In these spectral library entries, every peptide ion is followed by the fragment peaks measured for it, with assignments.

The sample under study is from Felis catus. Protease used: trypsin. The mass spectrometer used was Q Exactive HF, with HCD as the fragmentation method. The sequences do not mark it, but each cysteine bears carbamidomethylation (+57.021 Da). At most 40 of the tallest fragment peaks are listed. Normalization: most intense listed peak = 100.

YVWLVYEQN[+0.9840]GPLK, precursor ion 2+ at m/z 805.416
120.081 Th / 4
129.102 Th / 9 "y1-H2O"
130.065 Th / 5
132.081 Th / 7
136.075 Th / 44 "imm(Y)"
147.112 Th / 9 "y1"
155.082 Th / 5 "internal-GP"
159.091 Th / 100 "imm(W)"
183.149 Th / 7 "internal-PL-CO"
187.085 Th / 4
199.180 Th / 7
211.143 Th / 5 "internal-PL"
235.144 Th / 49 "a2"
244.165 Th / 7
255.149 Th / 14
263.139 Th / 28 "b2"
272.175 Th / 37 "internal-WL-CO"
286.154 Th / 7 "internal-VW"
300.170 Th / 26 "internal-WL"
339.203 Th / 6
357.249 Th / 16 "y3"
391.235 Th / 3
399.239 Th / 11 "internal-VWL"
404.195 Th / 8
414.271 Th / 64 "y4"
449.217 Th / 24 "b3"
511.286 Th / 6
529.298 Th / 26 "y5"
562.305 Th / 13 "b4"
639.344 Th / 7
640.329 Th / 12 "y6-NH3"
657.357 Th / 8 "y6"
729.428 Th / 11
768.390 Th / 6 "y7-H2O"
786.396 Th / 9 "y7"
931.449 Th / 6 "y8-H2O"
949.460 Th / 28 "y8"
1048.524 Th / 27 "y9"
1161.609 Th / 9 "y10"
1347.692 Th / 5 "y11"
Estimated confidence: 99%